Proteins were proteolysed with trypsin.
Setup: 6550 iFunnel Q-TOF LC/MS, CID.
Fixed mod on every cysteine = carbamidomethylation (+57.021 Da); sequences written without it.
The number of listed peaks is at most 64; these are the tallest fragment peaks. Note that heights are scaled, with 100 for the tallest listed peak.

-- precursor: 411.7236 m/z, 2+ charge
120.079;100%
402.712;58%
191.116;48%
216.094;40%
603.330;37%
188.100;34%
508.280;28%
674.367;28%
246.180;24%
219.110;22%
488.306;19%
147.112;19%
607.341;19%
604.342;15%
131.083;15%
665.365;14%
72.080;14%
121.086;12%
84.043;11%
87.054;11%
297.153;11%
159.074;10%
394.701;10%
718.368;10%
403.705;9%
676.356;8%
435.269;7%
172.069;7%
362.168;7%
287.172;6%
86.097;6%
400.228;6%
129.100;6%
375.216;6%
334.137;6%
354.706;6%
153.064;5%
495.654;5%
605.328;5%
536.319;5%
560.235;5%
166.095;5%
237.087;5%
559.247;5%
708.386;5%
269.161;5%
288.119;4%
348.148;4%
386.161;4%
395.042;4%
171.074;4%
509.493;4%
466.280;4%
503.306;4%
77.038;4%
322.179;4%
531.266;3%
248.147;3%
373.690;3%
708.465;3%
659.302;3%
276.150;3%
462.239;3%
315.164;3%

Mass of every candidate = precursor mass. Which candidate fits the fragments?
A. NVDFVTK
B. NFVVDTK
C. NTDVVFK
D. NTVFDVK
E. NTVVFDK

D, which is NTVFDVK.

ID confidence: 0.99
Labelled peaks: 120.079 (immonium F) | 402.712 (precursor-18^2) | 216.094 (b2) | 188.100 (a2) | 508.280 (y4) | 246.180 (y2) | 147.112 (y1) | 607.341 (y5) | 72.080 (immonium V) | 87.054 (a1) | 297.153 (b3-18) | 362.168 (VFD internal) | 287.172 (a3) | 129.100 (y1-18) | 354.706 (y6^2) | 560.235 (b5-17) | 559.247 (b5-18) | 708.386 (y6) | 659.302 (b6-17) | 462.239 (b4) | 315.164 (b3)